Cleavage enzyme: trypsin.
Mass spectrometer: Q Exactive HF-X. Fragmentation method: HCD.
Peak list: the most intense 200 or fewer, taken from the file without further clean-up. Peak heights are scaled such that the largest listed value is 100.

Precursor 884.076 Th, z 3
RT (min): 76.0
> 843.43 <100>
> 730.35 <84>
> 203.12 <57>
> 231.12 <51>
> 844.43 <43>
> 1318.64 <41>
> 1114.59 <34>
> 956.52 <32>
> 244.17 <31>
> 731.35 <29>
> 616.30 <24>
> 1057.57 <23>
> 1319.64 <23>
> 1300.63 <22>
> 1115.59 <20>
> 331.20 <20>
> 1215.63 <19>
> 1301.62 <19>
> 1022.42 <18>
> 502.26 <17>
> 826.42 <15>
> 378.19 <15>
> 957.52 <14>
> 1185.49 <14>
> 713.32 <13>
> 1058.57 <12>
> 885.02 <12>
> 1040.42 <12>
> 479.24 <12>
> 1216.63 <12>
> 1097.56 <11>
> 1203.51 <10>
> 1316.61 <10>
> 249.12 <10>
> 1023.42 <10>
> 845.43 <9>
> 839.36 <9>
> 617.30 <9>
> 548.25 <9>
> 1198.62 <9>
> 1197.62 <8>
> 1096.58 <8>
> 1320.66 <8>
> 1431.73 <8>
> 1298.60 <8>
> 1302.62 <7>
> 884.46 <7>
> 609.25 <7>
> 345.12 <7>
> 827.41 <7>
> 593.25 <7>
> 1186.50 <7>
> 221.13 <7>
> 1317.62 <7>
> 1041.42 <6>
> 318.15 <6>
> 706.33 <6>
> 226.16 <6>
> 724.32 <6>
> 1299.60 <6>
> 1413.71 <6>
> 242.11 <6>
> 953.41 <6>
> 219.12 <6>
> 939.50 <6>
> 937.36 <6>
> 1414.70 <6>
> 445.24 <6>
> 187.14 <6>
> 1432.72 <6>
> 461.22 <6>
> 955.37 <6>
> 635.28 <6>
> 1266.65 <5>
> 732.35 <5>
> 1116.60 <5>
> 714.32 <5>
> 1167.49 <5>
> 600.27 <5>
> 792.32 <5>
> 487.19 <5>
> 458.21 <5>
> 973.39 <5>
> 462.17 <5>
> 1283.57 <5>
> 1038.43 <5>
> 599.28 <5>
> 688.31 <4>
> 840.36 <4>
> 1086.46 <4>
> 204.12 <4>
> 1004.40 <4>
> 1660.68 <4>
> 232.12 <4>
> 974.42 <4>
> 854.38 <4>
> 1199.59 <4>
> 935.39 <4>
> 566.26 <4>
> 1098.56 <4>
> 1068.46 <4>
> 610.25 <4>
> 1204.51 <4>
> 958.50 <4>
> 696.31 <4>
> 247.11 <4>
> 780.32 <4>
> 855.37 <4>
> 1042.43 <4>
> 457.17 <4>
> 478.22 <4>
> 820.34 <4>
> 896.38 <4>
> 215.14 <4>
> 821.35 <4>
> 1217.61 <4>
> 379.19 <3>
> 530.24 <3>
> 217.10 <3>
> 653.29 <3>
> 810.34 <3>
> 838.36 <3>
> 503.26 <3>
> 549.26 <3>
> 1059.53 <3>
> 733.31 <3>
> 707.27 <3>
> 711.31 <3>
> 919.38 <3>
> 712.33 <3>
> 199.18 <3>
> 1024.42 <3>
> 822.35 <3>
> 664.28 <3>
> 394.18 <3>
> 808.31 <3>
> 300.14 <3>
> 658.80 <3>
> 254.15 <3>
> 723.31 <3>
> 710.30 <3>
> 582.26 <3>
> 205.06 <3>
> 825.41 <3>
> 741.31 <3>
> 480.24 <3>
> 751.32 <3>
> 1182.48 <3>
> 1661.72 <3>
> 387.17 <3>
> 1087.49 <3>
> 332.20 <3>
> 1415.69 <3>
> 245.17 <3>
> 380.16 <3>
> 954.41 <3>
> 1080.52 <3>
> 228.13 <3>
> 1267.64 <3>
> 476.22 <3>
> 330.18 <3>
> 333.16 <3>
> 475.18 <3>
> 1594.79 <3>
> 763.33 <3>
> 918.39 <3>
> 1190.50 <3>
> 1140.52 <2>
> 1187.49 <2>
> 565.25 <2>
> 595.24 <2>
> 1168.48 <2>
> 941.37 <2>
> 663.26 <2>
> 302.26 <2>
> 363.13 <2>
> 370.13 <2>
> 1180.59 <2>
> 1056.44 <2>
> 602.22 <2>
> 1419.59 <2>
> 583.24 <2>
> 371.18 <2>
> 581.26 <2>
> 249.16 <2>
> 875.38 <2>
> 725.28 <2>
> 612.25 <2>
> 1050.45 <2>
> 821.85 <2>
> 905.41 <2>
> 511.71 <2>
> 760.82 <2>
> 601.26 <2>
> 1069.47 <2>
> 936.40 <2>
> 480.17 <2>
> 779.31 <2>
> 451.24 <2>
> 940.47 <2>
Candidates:
#1 M(+15.99)VFTSSADGGSYICTGTLLNNGNSPK: 0.98
Mods: oxidation on M1
Calculated mass: 2649.2051 Da
Explained intensity: 51%
Bonds covered: 17 of 25
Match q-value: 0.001
Observed mass: 2649.206 Da
Explained peaks: internal-TL-CO (187.14), internal-CT (205.06), internal-TL (215.14), internal-IC (217.10), a2 (219.12), internal-FT-CO (221.13), y2-H2O (226.16), internal-LN (228.13), y2 (244.17), y2 iso1 (245.17), b2 (247.11), internal-FT (249.12), internal-ICT-H2O (300.14), internal-ICT (318.15), b3-CH4SO (330.18), y3 (331.20), y3 iso1 (332.20), internal-CTGT (363.13), internal-YIC (380.16), b3 (394.18), y4 (445.24), y5 (502.26), b5 (582.26), y6-NH3 (599.28), y6 (616.30), y7-NH3 (713.32), y7-NH3 iso1 (714.32), y7 (730.35), y7 iso1 (731.35), y7 iso2 (732.35), y8 (843.43), y8 iso1 (844.43), y9 (956.52), y9 iso1 (957.52), b11-H2O (1038.43), b11 (1056.44), y10 (1057.57), y10 iso1 (1058.57), y11-H2O (1096.58), y11-NH3 (1097.56), y11 (1114.59), y11 iso1 (1115.59), y11 iso2 (1116.60), y12-H2O (1197.62), y12-H2O iso1 (1198.62), y12 (1215.63), y12 iso1 (1216.63), y13-H2O (1300.63), y13 (1318.64), y13 iso1 (1319.64), y13 iso2 (1320.66), y14-H2O (1413.71), y14-H2O iso1 (1414.70), y14 (1431.73), y15 (1594.79)